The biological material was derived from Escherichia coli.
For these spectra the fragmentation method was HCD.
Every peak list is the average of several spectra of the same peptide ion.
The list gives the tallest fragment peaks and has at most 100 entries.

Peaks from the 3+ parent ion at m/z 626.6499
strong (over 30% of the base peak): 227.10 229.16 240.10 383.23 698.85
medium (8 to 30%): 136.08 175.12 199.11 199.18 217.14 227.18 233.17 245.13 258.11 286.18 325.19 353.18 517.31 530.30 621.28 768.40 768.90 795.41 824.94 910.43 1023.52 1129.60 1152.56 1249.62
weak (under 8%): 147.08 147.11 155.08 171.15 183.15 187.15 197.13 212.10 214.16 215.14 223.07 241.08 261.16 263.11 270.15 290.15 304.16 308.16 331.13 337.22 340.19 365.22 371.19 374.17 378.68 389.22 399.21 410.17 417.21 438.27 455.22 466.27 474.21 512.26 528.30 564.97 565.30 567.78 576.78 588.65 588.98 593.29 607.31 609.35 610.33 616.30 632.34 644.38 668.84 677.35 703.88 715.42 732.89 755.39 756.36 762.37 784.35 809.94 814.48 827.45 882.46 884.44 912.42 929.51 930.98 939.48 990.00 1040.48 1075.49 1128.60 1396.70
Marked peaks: 175.12 y1 | 768.90 y13²⁺ isotope | 768.40 y13²⁺ | 824.94 y14²⁺ | 882.46 y15²⁺ | 939.48 p²⁺ | 703.88 y12²⁺ | 576.78 b11-H2O²⁺ | 304.16 y2 | 1040.48 b10-NH3
Peptide call: NDLETARAEGLFKEER
How sure: 90%
Modified residues: none | Elemental formula: C79H128N24O29 | Calculated mass: 1876.9279 Da | Share of listed intensity explained: 9% | Bond coverage: 6 of 15 | From protein: 2-amino-3-ketobutyrate coenzyme A ligase (kbl, P0AB77) | Protein positions: 11-26 | Protein's organism: Escherichia coli | Order not fixed by the main ion series: T5-E14